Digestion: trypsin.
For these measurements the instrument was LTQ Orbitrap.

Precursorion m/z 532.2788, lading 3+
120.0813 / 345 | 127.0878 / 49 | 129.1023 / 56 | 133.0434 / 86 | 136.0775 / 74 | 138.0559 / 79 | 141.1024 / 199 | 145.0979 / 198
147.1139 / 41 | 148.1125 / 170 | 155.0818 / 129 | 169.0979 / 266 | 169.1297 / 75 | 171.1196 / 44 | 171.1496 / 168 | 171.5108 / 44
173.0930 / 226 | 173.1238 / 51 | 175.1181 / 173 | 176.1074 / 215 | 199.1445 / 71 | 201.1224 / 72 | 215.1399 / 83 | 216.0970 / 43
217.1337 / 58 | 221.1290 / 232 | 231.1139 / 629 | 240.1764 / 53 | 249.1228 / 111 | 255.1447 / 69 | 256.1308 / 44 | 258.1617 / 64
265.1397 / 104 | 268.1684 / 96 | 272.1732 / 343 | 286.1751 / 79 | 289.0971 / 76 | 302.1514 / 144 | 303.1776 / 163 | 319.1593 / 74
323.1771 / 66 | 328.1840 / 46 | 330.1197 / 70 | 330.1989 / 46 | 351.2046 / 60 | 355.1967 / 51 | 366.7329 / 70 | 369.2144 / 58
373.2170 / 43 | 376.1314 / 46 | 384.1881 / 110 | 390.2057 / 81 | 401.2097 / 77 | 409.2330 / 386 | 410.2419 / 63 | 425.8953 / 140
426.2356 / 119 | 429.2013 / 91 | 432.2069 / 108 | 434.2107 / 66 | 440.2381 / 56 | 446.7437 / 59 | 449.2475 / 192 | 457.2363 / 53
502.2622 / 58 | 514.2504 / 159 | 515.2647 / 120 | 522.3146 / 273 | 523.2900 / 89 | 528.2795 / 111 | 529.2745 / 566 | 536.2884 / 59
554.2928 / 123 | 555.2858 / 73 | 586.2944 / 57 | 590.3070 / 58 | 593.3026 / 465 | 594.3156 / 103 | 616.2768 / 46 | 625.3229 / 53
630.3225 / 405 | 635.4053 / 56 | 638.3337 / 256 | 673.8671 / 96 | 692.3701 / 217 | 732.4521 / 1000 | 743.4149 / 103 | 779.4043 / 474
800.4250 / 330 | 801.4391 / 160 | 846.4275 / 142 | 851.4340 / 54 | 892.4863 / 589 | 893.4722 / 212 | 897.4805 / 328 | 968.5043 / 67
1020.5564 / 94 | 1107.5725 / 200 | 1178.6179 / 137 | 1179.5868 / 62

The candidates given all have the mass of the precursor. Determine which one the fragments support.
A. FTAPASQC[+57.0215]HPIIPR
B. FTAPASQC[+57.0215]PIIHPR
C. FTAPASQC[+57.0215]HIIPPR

The answer is B. How many b and y ions does each candidate match? 12 for A, 15 for B and 12 for C.

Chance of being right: 0.99
Ion assignments:
120.0813,immonium F
133.0434,immonium C(cam)
175.1181,y1
221.1290,a2
231.1139,b2-H2O
249.1228,b2
255.1447,y2-NH3
256.1308,internal PAS
272.1732,y2
302.1514,b3-H2O
366.7329,y6²⁺
376.1314,internal SQC[+57.0215]
384.1881,internal PASQ
409.2330,y3
425.8953,y11³⁺
446.7437,y7²⁺
502.2622,y8-NH3²⁺
522.3146,y4
554.2928,y9²⁺
635.4053,y5
638.3337,y11²⁺
732.4521,y6
892.4863,y7
1020.5564,y8
1107.5725,y9
1178.6179,y10
Apparently also in the isolation window: VVEEAPAPGITPEQR, 3+, precursor 531.62. Ions: b2 199.1445, y2 303.1776, y4 529.2745, b6 625.3229, y5 630.3225, y7 800.4250, y8 897.4805